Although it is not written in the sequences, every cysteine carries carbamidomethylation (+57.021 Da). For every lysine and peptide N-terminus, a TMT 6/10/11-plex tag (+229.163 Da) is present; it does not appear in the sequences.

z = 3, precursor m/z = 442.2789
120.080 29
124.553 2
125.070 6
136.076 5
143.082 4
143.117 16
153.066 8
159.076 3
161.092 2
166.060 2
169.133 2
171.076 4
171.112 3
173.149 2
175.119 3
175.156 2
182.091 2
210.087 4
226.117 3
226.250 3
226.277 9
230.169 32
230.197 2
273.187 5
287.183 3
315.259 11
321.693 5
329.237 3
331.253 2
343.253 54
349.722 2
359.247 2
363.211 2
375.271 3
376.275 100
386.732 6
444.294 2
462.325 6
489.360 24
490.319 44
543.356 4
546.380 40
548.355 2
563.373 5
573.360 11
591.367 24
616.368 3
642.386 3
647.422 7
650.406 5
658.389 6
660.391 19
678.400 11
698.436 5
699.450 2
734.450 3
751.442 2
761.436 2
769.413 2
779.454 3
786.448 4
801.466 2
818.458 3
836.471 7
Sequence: LFTSTGLK 0.99
Modified residues: only the fixed ones
Matched intensity: 78%
Backbone bonds with an ion: 7 of 7
Organism: Homo sapiens
Measured neutral mass: 1323.815 Da
Ion assignments: [(120.080, "imm. F"), (143.117, "internal GL-CO"), (159.076, "internal TG"), (171.112, "internal GL"), (230.169, "whole tag"), (315.259, "a1"), (343.253, "b1"), (359.247, "y1-NH3"), (376.275, "y1"), (462.325, "a2"), (489.360, "y2"), (490.319, "b2"), (546.380, "y3"), (563.373, "a3"), (573.360, "b3-H2O"), (591.367, "b3"), (647.422, "y4"), (650.406, "a4"), (660.391, "b4-H2O"), (678.400, "b4"), (734.450, "y5"), (761.436, "b5-H2O"), (779.454, "b5"), (818.458, "b6-H2O"), (836.471, "b6")]

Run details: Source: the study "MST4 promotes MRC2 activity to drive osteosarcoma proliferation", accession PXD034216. Species of origin: Homo sapiens. Sample details: strain: SaOS-2; material: osteosarcoma cells; tmt mix: MST4 overexpression and empty vector control, three replicates each. Protease used: trypsin. MS instrument: Orbitrap Fusion | fragmentation: HCD.